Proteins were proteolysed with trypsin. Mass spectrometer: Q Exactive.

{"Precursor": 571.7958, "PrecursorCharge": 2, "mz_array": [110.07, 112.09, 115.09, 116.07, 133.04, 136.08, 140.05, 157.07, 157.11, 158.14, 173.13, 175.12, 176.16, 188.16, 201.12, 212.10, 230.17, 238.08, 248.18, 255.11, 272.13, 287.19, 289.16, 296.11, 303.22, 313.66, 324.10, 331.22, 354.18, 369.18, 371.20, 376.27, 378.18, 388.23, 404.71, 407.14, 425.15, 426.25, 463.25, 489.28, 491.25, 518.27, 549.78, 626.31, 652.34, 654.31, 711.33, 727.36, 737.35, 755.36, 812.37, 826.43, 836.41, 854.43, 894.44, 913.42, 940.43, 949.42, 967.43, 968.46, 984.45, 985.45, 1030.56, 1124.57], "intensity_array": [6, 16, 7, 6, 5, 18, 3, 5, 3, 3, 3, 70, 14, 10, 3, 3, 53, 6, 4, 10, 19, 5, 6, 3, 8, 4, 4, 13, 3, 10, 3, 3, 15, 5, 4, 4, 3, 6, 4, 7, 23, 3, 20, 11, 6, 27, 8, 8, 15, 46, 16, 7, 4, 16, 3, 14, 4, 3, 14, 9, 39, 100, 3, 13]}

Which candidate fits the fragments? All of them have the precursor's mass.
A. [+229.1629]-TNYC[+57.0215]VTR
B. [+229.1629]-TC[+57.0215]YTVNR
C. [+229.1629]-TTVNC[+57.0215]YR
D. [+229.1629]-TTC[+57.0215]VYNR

[+229.1629]-TC[+57.0215]YTVNR, listed as B. Series b and y, matched ions: 4 for A, 12 for B, 5 for C and 7 for D.

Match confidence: 99%
Matched peaks: 112.09 [immonium R-NH3], 133.04 [immonium C(cam)], 136.08 [immonium Y], 157.11 [y1-H2O], 173.13 [TV-CO internal], 175.12 [y1], 201.12 [TV internal], 230.17 [tag ion], 272.13 [y2-NH3], 289.16 [y2], 296.11 [C[+57.0215]Y-CO internal], 303.22 [a1], 324.10 [C[+57.0215]Y internal], 331.22 [b1], 371.20 [y3-NH3], 388.23 [y3], 407.14 [C[+57.0215]YT-H2O internal], 425.15 [C[+57.0215]YT internal], 463.25 [a2], 489.28 [y4], 491.25 [b2], 626.31 [a3], 652.34 [y5], 654.31 [b3], 727.36 [a4], 737.35 [b4-H2O], 755.36 [b4], 812.37 [y6], 826.43 [a5], 836.41 [b5-H2O], 854.43 [b5], 968.46 [b6]